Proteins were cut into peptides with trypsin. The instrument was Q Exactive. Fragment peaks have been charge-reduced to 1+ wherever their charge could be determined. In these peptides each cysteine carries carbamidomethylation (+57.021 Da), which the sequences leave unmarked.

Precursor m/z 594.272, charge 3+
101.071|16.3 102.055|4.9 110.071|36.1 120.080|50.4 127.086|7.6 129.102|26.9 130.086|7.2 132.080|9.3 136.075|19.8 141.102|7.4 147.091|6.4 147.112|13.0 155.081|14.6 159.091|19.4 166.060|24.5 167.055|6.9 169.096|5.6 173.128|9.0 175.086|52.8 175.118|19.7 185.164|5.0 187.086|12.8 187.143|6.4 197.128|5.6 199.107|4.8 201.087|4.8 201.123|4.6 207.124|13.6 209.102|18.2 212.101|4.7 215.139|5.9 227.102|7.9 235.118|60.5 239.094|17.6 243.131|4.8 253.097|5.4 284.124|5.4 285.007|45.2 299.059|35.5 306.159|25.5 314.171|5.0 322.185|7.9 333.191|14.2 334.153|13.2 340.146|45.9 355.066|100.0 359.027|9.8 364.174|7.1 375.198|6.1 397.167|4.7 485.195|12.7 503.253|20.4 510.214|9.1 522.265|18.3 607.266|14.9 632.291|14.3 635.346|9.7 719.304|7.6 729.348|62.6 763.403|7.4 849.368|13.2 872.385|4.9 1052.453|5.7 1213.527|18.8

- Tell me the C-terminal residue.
  R, that is, arginine.

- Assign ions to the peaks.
  101.071 is imm Q, 102.055 is imm E, 110.071 is imm H, 120.080 is imm F, 159.091 is imm W, 175.118 is y(1), 306.159 is a(2), 334.153 is b(2), 375.198 is y(3), 485.195 is internal-PASND, 503.253 is y(4), 607.266 is y(11)++, 632.291 is y(5), 729.348 is y(6), 1052.453 is b(9), 1213.527 is y(11)

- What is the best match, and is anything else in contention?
  FWPHPASNDPEQAER
How sure: 0.99

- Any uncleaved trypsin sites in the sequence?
  No.